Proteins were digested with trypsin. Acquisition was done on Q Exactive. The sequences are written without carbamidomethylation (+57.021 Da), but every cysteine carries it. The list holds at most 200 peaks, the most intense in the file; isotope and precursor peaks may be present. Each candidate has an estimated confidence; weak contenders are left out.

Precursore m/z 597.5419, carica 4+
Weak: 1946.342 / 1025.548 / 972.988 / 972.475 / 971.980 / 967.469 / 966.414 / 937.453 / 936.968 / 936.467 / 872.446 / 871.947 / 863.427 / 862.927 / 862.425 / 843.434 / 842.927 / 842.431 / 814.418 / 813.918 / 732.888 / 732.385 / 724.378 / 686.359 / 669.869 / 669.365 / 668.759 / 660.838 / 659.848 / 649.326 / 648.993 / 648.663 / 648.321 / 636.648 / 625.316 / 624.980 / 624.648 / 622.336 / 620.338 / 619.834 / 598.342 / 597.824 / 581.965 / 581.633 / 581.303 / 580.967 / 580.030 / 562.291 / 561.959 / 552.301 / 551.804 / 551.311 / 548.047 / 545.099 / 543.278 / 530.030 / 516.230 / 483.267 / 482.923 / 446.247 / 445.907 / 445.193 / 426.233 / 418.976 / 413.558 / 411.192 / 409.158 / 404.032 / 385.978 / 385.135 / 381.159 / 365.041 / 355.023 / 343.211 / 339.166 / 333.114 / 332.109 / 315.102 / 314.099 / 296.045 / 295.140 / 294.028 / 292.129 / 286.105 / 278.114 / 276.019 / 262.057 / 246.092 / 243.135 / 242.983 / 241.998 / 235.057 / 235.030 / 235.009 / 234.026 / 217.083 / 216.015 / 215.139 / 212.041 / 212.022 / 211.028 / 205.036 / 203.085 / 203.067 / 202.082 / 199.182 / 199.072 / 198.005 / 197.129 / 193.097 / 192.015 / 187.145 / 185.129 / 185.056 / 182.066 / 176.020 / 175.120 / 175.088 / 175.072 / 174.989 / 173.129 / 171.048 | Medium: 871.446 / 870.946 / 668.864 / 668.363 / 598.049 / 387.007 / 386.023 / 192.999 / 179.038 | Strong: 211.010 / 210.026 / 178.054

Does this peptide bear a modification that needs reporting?
No, none to report.

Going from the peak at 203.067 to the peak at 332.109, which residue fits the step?
Subtraction gives 129.042, which matches the residue mass of glutamate (E) (129.043).

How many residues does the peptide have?
Length: 21 residues.

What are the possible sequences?
DSEIAMGGYQPHHLSHRQPAR
Estimated probability: 99%
Other contenders: nothing close

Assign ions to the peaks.
175.072: a2, 175.120: y1, 185.056: b2-H2O, 203.067: b2, 314.099: b3-H2O, 315.102: b3-H2O 13C, 332.109: b3, 333.114: b3 13C, 343.211: y3, 413.558: y10+++, 426.233: y7++, 445.193: b4, 445.907: y11+++, 516.230: b5, 551.311: y9++, 561.959: y14+++, 562.291: y14+++ 13C, 580.967: y15+++, 581.303: y15+++ 13C, 581.633: y15+++ 13C2, 581.965: y15+++ 13C3, 619.834: y10++, 620.338: y10++ 13C, 624.648: y16+++, 624.980: y16+++ 13C, 625.316: y16+++ 13C2, 648.321: y17+++, 659.848: y11-NH3++, 668.363: y11++, 668.864: y11++ 13C, 669.365: y11++ 13C2, 669.869: y11++ 13C3, 732.385: y12++, 732.888: y12++ 13C, 813.918: y13++, 814.418: y13++ 13C, 842.431: y14++, 842.927: y14++ 13C, 843.434: y14++ 13C2, 862.425: y15-NH3++, 862.927: y15-NH3++ 13C, 863.427: y15-NH3++ 13C2, 870.946: y15++, 871.446: y15++ 13C, 871.947: y15++ 13C2, 872.446: y15++ 13C3, 936.467: y16++, 936.968: y16++ 13C, 971.980: y17++, 972.475: y17++ 13C

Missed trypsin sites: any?
1: after R17.

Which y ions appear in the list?
y1, y3, y7, y9, y10, y11, y12, y13, y14, y15, y16 and y17.